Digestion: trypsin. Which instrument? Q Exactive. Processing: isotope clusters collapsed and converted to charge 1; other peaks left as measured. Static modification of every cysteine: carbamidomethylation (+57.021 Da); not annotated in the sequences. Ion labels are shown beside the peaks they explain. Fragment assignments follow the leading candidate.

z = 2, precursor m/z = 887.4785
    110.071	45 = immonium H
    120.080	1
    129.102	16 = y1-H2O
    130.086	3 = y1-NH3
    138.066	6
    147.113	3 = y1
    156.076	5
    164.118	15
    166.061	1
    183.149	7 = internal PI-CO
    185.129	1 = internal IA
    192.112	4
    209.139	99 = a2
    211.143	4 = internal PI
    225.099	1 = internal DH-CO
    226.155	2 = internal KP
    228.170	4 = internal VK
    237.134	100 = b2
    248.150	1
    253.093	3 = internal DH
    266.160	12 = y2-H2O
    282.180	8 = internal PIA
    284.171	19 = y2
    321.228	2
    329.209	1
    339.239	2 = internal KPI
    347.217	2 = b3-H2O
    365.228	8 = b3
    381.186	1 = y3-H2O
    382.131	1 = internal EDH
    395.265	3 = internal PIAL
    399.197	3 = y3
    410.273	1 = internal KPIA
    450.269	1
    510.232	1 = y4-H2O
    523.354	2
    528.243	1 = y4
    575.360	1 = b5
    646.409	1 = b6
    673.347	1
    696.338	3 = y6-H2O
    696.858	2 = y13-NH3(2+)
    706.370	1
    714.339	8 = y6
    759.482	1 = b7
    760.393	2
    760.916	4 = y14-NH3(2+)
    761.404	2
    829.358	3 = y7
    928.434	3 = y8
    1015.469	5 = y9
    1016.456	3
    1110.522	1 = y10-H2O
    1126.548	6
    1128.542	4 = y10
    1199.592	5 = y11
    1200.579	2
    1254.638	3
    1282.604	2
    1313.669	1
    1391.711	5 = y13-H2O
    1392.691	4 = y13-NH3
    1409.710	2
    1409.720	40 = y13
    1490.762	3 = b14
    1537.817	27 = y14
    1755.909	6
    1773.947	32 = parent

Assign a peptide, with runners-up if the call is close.
- HVKPIALSVDSVEDHK (0.99)

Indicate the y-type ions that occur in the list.
y1, y2, y3, y4, y6, y7, y8, y9, y10, y11, y13 and y14.

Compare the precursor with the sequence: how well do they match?
The calculated value is m/z 887.4783, and the resulting error is +0.2 ppm.

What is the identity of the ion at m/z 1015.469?
The annotation at m/z 1015.469 is y9, which stands for the last 9 residues (SVDSVEDHK), charge 1+.

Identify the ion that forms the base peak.
Ion b2 is the peak at m/z 237.134: the first 2 residues (HV), charge 1+.